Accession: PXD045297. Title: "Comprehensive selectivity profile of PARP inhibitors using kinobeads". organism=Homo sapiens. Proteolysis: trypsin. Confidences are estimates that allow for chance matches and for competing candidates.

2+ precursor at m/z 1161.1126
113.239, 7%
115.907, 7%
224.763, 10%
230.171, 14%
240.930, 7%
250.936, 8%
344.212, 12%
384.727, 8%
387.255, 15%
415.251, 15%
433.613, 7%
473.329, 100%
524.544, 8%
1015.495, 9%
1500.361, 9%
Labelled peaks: 473.329 [y2] | 344.212 [b1] | 415.251 [b2] | 387.255 [a2] | 230.171 [tag ion]
Interpretation: (tmt)-NAPSTAGLGYGSWEIDPK(tmt), probability 0.60
Measured neutral mass: 2320.211 Da